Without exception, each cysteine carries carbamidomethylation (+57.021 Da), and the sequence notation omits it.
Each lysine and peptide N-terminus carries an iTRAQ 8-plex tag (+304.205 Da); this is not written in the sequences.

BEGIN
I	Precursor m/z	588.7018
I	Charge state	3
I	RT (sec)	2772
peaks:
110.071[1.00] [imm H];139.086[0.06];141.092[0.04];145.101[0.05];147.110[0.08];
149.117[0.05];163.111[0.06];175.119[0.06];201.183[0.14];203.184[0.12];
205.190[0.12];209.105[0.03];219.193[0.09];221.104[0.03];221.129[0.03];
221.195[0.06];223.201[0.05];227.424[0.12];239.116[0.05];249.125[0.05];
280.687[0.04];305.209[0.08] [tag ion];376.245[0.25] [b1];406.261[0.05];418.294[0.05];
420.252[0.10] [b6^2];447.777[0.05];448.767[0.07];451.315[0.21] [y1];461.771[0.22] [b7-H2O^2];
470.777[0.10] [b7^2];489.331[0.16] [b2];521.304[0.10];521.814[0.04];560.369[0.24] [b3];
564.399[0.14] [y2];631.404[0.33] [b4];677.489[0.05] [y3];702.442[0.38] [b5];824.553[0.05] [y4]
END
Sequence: AIAAAHTFLLK (0.99)
Elemental formula: C69[13C]14H138N20[15N]2O19
Explained intensity: 66%
Bonds covered: 10 of 10
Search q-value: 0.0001

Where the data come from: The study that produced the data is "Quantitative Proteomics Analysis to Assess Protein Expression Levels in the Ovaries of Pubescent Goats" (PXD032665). organism=Capra hircus. Sample conditions: strain: Anhui white goat; material: ovary; itraq mix: prepubertal and pubertal ovaries. The digestion used trypsin. Data were collected on Q Exactive HF.